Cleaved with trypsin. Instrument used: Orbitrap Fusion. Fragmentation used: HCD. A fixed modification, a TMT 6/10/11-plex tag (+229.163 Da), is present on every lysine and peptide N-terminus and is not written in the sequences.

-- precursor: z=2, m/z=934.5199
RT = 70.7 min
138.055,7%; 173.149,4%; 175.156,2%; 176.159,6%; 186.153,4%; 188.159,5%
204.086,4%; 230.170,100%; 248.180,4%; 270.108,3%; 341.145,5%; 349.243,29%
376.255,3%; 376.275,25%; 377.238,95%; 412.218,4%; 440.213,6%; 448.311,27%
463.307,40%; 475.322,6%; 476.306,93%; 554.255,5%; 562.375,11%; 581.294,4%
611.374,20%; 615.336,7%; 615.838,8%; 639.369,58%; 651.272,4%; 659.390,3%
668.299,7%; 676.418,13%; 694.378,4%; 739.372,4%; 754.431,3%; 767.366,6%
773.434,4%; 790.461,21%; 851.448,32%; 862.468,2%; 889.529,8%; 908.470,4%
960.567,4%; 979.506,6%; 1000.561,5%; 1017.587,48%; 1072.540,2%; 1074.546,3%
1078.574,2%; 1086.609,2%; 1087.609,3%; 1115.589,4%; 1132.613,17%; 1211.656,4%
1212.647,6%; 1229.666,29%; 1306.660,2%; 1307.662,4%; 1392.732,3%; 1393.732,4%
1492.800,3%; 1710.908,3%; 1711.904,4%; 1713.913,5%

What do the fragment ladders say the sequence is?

Precursor neutral mass is 1867.025 Da (m/z 934.5199, charge state 2+).

Starting from water plus a proton (19.018), the y series reads from the C-terminus:
y1 376.275: +357.257 = K(+229.16)
y2 463.307: +87.032 = S
y3 562.375: +99.068 = V
y4 676.418: +114.043 = N
y5 790.461: +114.043 = N
y6 889.529: +99.068 = V
y7 960.567: +71.038 = A
y8 1017.587: +57.020 = G
y9 1132.613: +115.026 = D
y10 1229.666: +97.053 = P
y11 1392.732: +163.066 = Y
Difference between MH+ and the last y ion: 475.30 = perhaps F + V, after taking off the terminal +229.16 (order unknown)

Here is the b series, read from the N-terminus and starting from a proton (1.007):
b1 377.238: +376.231 = F with the terminal +229.16
b2 476.306: +99.068 = V
b3 639.369: +163.063 = Y
b5 851.448: +212.079 = perhaps D + P (order unknown)
b6 908.470: +57.022 = G
b7 979.506: +71.036 = A
b8 1078.574: +99.068 = V
b10 1306.660: +228.086 = perhaps M + P, or N + N (order unknown)
Taking water and the last b ion from MH+ leaves 543.36 = an unresolved gap

FVYPDGAVNNVSK matches; calculated mass 1867.025 Da.

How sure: 99%
Assigned peaks:
  230.170 intact tag
  270.108 int(PDG)
  341.145 int(PDGA)
  349.243 a1
  376.275 y1
  377.238 b1
  440.213 int(PDGAV)
  448.311 a2
  463.307 y2
  476.306 b2
  554.255 int(PDGAVN)
  562.375 y3
  611.374 a3
  615.336 y10^2
  615.838 y10^2 M+1
  639.369 b3
  659.390 y4-NH3
  676.418 y4
  773.434 y5-NH3
  790.461 y5
  851.448 b5
  889.529 y6
  908.470 b6
  960.567 y7
  979.506 b7
  1000.561 y8-NH3
  1017.587 y8
  1078.574 b8
  1115.589 y9-NH3
  1132.613 y9
  1211.656 y10-H2O
  1212.647 y10-NH3
  1229.666 y10
  1306.660 b10
  1307.662 b10 M+1
  1392.732 y11
  1393.732 y11 M+1